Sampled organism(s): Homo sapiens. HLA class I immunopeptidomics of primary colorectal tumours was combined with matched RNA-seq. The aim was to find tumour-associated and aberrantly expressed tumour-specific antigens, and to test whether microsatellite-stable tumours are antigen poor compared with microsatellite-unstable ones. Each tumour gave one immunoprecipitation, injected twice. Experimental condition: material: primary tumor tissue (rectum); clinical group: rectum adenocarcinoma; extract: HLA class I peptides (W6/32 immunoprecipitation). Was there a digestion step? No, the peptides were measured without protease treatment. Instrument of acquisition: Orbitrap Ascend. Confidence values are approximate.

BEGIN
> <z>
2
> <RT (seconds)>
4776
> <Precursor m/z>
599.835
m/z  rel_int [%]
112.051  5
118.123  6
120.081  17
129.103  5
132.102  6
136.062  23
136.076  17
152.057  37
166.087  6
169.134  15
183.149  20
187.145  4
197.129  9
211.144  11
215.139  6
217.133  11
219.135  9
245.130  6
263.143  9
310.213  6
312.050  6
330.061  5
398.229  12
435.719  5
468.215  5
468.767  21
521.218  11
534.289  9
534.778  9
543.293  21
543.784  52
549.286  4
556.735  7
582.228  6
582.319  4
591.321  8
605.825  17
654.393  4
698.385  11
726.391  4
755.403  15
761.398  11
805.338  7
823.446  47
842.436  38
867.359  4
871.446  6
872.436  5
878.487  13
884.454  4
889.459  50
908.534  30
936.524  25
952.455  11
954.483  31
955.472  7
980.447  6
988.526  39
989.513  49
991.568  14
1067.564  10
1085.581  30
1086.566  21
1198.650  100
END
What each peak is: 132.10 (y1); 263.14 (y2); 761.40 (y6); 889.46 (y7); 988.53 (y8); 1085.58 (y9); 543.29 (y9 2+); 211.14 (b2); 310.21 (b3); 823.45 (b7); 936.52 (b8); 468.77 (b8 2+); 1067.56 (b9); 534.29 (b9 2+); 871.45 (y7-H2O); 872.44 (y7-NH3); 534.78 (y9-NH3 2+); 183.15 (a2); 908.53 (a8); 591.32 (precursor-NH3 2+)
Top candidate: LPVQDRNLML, confident, 99%
Mods: none
Formula: C52H91N15O15S
Bonds covered: 7 of 9
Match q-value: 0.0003
Protein match: Histone-lysine N-methyltransferase 2A (KMT2A, Q03164)
Position in protein: 2591-2600
Observed mass: 1197.655 Da
Stretches of unproven order: D5-N7
Likely interfering peptide: LPFSGPREPSL (2+, m/z 600.32): 219.14 (y2); 698.39 (y6); 755.40 (y7); 842.44 (y8); 989.51 (y9); 1086.57 (y10)